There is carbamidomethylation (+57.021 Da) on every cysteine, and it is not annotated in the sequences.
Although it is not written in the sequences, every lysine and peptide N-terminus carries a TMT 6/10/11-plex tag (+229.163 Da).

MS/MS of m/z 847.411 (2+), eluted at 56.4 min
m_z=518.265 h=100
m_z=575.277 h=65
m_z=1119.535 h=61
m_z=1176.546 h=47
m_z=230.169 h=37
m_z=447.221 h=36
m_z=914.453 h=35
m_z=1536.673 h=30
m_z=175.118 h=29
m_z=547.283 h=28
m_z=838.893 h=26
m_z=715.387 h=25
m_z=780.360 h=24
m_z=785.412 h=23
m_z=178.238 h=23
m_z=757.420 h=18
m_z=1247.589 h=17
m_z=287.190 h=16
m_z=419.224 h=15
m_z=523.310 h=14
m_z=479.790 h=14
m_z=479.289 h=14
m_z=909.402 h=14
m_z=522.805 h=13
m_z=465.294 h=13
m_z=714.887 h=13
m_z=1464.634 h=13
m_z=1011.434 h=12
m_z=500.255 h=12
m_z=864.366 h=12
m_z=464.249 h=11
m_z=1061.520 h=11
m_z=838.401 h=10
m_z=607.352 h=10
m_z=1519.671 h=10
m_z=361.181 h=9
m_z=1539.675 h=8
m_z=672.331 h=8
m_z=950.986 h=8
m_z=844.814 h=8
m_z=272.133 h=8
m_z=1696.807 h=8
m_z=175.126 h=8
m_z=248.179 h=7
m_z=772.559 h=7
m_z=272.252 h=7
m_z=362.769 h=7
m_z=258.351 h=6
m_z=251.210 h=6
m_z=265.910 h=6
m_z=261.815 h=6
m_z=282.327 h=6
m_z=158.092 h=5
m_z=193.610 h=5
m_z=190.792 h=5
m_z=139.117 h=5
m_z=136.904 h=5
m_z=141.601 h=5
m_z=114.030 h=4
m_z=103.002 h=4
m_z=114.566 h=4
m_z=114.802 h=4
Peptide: GCQPIEFDATGNR (high, 99%)
Elemental formula: C68[13C]4H113N20[15N]O24S
Calculated monoisotopic mass: 1692.8093 Da
Intensity explained: 63%
Cleavages seen: 10 of 12
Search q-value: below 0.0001
Organism: Felis catus
Measured neutral mass: 1692.807 Da
Stretches of unproven order: T10-N12
Explained peaks: 158.092 -> y1-NH3 | 175.118 -> y1 | 230.169 -> intact tag | 272.133 -> y2-NH3 | 287.190 -> b1 | 419.224 -> a2 | 447.221 -> b2 | 500.255 -> y5-H2O | 518.265 -> y5 | 547.283 -> a3 | 575.277 -> b3 | 672.331 -> b4 | 757.420 -> a5 | 780.360 -> y7 | 785.412 -> b5 | 838.401 -> precursor-H2O++ | 838.893 -> precursor-NH3++ | 909.402 -> y8 | 914.453 -> b6 | 1061.520 -> b7 | 1119.535 -> y10 | 1176.546 -> b8 | 1247.589 -> b9

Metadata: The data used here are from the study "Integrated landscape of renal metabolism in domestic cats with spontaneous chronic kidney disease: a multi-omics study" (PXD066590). The analysed material came from Felis catus. Digestion was done with trypsin. These spectra were measured on Orbitrap Fusion Lumos.